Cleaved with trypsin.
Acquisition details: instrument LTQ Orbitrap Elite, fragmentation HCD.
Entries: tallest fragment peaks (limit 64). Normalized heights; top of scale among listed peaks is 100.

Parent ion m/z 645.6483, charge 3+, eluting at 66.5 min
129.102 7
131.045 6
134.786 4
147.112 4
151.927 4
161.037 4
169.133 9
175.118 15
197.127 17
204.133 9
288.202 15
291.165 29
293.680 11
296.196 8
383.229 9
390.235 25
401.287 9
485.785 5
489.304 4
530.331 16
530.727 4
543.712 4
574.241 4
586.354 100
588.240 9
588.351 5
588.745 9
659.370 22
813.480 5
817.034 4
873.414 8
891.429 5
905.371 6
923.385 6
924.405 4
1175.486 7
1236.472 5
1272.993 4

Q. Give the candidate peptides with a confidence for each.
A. C[Carbamidomethyl]RTPC[Carbamidomethyl]TVSC[Carbamidomethyl]NIPVVSGK
Estimated probability: 99%

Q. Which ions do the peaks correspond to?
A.
ion	m/z
y1-H2O	129.102
y1	147.112
int. PV-CO	169.133
int. PV	197.127
y2	204.133
y3	291.165
y6^2	293.680
int. PVV	296.196
int. PVVS	383.229
y4	390.235
y5	489.304
y6	586.354
y8	813.480